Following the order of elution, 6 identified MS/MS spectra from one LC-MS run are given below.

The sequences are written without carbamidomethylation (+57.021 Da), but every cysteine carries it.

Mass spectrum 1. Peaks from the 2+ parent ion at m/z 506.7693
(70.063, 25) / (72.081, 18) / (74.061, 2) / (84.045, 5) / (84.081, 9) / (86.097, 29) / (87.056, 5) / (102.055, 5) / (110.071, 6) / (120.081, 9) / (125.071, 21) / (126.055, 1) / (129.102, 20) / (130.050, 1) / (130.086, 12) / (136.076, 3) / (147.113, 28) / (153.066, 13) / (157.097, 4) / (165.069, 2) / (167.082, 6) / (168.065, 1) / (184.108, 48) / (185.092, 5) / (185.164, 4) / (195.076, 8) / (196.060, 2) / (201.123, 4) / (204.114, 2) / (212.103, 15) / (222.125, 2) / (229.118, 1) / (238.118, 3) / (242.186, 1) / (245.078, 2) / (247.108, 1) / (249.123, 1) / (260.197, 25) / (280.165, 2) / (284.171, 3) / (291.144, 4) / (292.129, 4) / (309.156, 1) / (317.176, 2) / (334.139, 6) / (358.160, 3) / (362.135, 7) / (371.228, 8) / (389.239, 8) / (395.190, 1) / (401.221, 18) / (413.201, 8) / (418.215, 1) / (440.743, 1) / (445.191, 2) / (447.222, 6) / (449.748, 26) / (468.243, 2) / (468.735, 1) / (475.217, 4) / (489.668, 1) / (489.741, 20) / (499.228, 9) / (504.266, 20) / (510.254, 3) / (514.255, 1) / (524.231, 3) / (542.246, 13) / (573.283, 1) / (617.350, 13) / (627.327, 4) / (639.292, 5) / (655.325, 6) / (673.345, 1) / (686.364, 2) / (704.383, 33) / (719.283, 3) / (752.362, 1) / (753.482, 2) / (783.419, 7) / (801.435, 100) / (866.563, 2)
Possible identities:
1. NPPSLDELK [99%]
Calculated monoisotopic mass: 1011.5237 Da
Intensity explained: 74%
Peak annotations:
m/z 70.063: immonium P
m/z 84.045: immonium E-H2O
m/z 84.081: immonium K-NH3
m/z 86.097: immonium L/I
m/z 87.056: a1
m/z 102.055: immonium E
m/z 129.102: y1-H2O
m/z 130.086: y1-NH3
m/z 147.113: y1
m/z 157.097: PS-CO internal
m/z 167.082: PS-H2O internal
m/z 184.108: a2
m/z 185.092: PS internal
m/z 195.076: b2-NH3
m/z 201.123: SL internal
m/z 212.103: b2
m/z 229.118: LD internal
m/z 242.186: y2-H2O
m/z 245.078: DE internal
m/z 260.197: y2
m/z 291.144: b3-H2O
m/z 292.129: b3-NH3
m/z 309.156: b3
m/z 358.160: LDE internal
m/z 371.228: y3-H2O
m/z 389.239: y3
m/z 401.221: y7^2
m/z 413.201: PSLD internal
m/z 440.743: y8-H2O^2
m/z 445.191: SLDE internal
m/z 449.748: y8^2
m/z 504.266: y4
m/z 510.254: PPSLD internal
m/z 542.246: PSLDE internal
m/z 617.350: y5
m/z 655.325: PSLDEL internal
m/z 704.383: y6
m/z 783.419: y7-H2O
m/z 801.435: y7

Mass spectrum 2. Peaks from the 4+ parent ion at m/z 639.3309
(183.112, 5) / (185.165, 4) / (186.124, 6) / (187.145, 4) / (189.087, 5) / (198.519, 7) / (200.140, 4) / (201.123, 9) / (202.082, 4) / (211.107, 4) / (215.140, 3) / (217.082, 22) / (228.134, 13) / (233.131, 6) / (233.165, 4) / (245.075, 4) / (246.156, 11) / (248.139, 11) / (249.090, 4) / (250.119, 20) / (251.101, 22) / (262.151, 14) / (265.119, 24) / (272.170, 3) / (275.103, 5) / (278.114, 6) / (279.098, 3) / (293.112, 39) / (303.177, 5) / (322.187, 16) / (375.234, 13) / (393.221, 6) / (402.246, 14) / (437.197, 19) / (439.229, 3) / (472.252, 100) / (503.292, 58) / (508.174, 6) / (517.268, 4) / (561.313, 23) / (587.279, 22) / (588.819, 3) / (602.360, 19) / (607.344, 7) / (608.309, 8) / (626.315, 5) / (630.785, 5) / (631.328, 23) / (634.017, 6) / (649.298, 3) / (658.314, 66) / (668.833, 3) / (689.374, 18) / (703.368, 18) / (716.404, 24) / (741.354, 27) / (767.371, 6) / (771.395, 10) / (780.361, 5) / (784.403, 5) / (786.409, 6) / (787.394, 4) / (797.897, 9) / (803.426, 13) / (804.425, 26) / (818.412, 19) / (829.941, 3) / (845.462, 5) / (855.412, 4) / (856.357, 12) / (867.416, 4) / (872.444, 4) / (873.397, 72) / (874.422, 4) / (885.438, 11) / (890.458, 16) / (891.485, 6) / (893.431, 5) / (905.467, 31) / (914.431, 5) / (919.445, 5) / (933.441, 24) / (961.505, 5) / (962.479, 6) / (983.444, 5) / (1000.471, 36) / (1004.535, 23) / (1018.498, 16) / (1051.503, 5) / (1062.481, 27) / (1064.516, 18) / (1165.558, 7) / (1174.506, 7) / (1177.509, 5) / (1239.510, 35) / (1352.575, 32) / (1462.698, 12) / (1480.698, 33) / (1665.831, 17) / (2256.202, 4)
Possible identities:
1. AIHATGCRPVICSGLASSNVTVQR [99%]
Calculated monoisotopic mass: 2553.2904 Da
Intensity explained: 25%
Peak annotations:
m/z 303.177: y2
m/z 322.187: b3
m/z 393.221: b4
m/z 402.246: y3
m/z 472.252: y9-H2O^2
m/z 503.292: y4
m/z 588.819: b11^2
m/z 602.360: y5
m/z 668.833: b12^2
m/z 716.404: y6
m/z 786.409: y7-NH3
m/z 787.394: y15-NH3^2
m/z 803.426: y7
m/z 867.416: b8
m/z 872.444: y8-H2O
m/z 890.458: y8
m/z 961.505: y9
m/z 1462.698: b14-H2O
m/z 1480.698: b14
Probable co-eluting peptide: TDEDEQWLSR, 2+, precursor 639.78. Ions: b2 217.082, y2 262.151, y3 375.234, y4 561.313, y5 689.374, y6 818.412, y7 933.441, y8 1062.481, y9 1177.509

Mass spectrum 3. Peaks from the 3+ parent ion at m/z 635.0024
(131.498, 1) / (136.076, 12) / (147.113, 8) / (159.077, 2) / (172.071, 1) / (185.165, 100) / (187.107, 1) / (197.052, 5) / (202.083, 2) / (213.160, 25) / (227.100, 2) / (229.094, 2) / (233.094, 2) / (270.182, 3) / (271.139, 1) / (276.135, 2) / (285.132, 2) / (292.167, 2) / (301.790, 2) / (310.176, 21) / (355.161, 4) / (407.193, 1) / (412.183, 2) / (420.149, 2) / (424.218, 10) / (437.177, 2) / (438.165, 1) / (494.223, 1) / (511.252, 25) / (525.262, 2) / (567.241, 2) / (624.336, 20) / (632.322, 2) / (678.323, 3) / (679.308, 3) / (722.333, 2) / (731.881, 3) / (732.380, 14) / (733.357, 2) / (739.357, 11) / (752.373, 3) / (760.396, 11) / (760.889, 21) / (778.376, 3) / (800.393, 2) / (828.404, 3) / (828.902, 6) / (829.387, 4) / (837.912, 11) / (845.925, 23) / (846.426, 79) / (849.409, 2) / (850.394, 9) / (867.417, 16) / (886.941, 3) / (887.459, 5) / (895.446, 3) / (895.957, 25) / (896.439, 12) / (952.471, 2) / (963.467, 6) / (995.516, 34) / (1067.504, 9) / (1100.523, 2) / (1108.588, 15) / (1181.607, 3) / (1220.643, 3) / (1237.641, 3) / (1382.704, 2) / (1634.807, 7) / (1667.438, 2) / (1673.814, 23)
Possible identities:
1. IVGNGPEQIKQDISNYK [99%]
Calculated monoisotopic mass: 1901.9847 Da
Intensity explained: 60%
Peak annotations:
m/z 136.076: immonium Y
m/z 147.113: y1
m/z 172.071: GN internal
m/z 185.165: a2
m/z 202.083: SN internal
m/z 213.160: b2
m/z 227.100: PE internal
m/z 229.094: GNG internal
m/z 270.182: b3
m/z 271.139: VGN internal
m/z 292.167: y2-H2O
m/z 310.176: y2
m/z 355.161: PEQ internal
m/z 407.193: y3-NH3
m/z 412.183: GPEQ internal
m/z 424.218: y3
m/z 494.223: y4-NH3
m/z 511.252: y4
m/z 624.336: y5
m/z 722.333: y6-NH3
m/z 731.881: y12^2
m/z 739.357: y6
m/z 760.396: y13^2
m/z 778.376: b8-NH3
m/z 845.925: y15^2
m/z 849.409: y7-H2O
m/z 850.394: y7-NH3
m/z 867.417: y7
m/z 886.941: y16-NH3^2
m/z 995.516: y8
m/z 1108.588: y9
m/z 1673.814: y15-NH3

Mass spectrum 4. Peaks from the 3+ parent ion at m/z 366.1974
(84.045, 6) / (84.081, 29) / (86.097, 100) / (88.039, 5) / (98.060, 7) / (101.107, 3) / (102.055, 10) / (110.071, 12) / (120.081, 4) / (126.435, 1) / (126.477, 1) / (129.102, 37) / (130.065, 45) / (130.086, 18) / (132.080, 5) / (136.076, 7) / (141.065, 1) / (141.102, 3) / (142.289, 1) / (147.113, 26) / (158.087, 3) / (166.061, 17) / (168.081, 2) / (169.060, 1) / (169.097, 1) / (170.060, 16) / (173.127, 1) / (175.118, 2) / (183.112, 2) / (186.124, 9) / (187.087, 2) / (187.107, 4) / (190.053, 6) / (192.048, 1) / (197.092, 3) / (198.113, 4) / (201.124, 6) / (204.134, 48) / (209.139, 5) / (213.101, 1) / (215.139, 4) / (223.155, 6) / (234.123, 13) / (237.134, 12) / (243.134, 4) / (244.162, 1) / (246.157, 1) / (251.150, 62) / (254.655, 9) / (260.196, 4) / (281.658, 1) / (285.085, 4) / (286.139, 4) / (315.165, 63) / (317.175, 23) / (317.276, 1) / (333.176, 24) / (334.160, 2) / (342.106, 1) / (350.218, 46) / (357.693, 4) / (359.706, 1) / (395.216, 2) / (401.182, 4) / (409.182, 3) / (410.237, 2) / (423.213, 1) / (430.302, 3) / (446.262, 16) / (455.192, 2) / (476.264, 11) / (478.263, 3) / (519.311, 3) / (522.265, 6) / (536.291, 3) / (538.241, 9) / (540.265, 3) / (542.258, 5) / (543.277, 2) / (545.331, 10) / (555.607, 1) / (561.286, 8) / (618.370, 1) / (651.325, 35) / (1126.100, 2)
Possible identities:
1. IHVWDLEGK [99%]
Calculated monoisotopic mass: 1095.5713 Da
Intensity explained: 69%
Peak annotations:
m/z 84.045: immonium E-H2O
m/z 84.081: immonium K-NH3
m/z 86.097: immonium L/I
m/z 88.039: immonium D
m/z 101.107: immonium K
m/z 102.055: immonium E
m/z 110.071: immonium H
m/z 129.102: y1-H2O
m/z 130.086: y1-NH3
m/z 147.113: y1
m/z 158.087: y3-H2O^2
m/z 186.124: y2-H2O
m/z 187.107: y2-NH3
m/z 204.134: y2
m/z 209.139: HV-CO internal
m/z 215.139: LE-CO internal
m/z 223.155: a2
m/z 237.134: HV internal
m/z 243.134: LE internal
m/z 251.150: b2
m/z 315.165: y3-H2O
m/z 333.176: y3
m/z 350.218: b3
m/z 401.182: VWD internal
m/z 423.213: HVW internal
m/z 446.262: y4
m/z 538.241: HVWD internal
m/z 543.277: y5-H2O
m/z 561.286: y5
m/z 651.325: b5

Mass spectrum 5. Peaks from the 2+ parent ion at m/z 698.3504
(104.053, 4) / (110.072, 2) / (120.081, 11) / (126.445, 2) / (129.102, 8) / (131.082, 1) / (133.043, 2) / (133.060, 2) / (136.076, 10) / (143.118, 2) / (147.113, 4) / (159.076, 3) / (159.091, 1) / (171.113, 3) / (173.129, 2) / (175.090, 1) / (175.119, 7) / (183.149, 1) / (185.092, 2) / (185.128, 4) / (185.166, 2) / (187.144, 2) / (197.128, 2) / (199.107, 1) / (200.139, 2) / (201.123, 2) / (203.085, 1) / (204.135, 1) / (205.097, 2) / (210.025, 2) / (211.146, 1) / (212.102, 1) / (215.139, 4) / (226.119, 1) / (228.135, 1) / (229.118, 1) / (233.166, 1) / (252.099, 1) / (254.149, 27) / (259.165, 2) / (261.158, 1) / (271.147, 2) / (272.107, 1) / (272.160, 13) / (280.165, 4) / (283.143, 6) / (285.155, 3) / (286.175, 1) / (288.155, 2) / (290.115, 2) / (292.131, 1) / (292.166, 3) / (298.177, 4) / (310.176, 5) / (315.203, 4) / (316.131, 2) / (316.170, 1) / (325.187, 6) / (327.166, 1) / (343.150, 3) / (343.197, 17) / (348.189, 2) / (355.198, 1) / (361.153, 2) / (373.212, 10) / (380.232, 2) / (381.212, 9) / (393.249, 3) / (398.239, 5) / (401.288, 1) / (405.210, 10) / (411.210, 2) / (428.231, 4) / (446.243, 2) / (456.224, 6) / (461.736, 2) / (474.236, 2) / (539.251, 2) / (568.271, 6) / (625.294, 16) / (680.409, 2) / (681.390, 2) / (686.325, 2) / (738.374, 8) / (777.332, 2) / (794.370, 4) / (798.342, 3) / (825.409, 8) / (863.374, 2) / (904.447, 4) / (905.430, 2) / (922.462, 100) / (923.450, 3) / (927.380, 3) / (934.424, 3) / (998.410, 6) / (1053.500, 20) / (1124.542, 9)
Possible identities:
1. GTLAMPSIGYGSNK [99%]
Calculated monoisotopic mass: 1394.6864 Da
Intensity explained: 69%
Peak annotations:
m/z 104.053: immonium M
m/z 129.102: y1-H2O
m/z 131.082: a2
m/z 136.076: immonium Y
m/z 143.118: IG-CO internal
m/z 147.113: y1
m/z 159.076: b2
m/z 171.113: IG internal
m/z 173.129: SI-CO internal
m/z 175.090: AM-CO internal
m/z 185.092: PS internal
m/z 185.128: LA internal
m/z 187.144: TL-CO internal
m/z 197.128: TL-H2O internal
m/z 201.123: SI internal
m/z 203.085: AM internal
m/z 215.139: TL internal
m/z 254.149: b3-H2O
m/z 261.158: y2
m/z 272.160: b3
m/z 280.165: PSI-H2O internal
m/z 286.175: TLA internal
m/z 298.177: PSI internal
m/z 315.203: a4
m/z 316.131: MPS internal
m/z 316.170: LAM internal
m/z 325.187: b4-H2O
m/z 343.197: b4
m/z 348.189: y3
m/z 355.198: PSIG internal
m/z 405.210: y4
m/z 446.243: a5
m/z 456.224: b5-H2O
m/z 461.736: y9^2
m/z 474.236: b5
m/z 568.271: y5
m/z 625.294: y6
m/z 738.374: y7
m/z 825.409: y8
m/z 904.447: y9-H2O
m/z 905.430: y9-NH3
m/z 922.462: y9
m/z 1053.500: y10
m/z 1124.542: y11

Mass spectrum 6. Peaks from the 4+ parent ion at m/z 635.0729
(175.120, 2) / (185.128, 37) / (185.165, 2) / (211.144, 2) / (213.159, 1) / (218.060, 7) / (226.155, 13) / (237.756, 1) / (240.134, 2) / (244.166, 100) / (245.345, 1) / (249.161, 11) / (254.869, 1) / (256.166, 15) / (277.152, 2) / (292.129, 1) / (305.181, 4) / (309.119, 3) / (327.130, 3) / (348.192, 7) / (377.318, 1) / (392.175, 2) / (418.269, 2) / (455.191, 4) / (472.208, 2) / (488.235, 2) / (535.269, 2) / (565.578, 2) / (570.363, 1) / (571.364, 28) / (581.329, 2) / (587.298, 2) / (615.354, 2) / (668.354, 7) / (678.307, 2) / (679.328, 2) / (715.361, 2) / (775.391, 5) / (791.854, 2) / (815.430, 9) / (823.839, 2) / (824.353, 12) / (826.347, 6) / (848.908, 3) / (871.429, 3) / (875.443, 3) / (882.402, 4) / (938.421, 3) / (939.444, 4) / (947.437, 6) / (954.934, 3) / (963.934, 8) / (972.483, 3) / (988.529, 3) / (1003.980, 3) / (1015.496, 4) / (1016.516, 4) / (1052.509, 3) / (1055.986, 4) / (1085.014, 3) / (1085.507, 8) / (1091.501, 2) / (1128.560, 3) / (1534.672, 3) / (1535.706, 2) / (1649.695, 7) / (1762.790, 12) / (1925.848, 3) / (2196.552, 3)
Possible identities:
1. LAALYLDTNHREVYYQVEDPK [90%]
Calculated monoisotopic mass: 2536.2598 Da
Intensity explained: 45%
Peak annotations:
m/z 185.128: b2
m/z 226.155: y2-H2O
m/z 244.166: y2
m/z 256.166: b3
m/z 348.192: ALY internal
m/z 455.191: YYQ internal
m/z 488.235: y4
m/z 587.298: y5
m/z 715.361: y6
m/z 938.421: y15-NH3^2
m/z 1016.516: b17-H2O^2
m/z 1085.014: y17^2

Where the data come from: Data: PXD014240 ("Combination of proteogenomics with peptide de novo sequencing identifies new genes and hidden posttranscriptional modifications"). The biological source of the sample is Sordaria macrospora. Sample conditions: strain: R19027 (wild type); genotype: wild type; genome: PRJNA391581; material: mycelium; time: 7 days; medium: BMM liquid medium; method: trypsin digestion, pH 8. Peptides were produced with trypsin as the protease.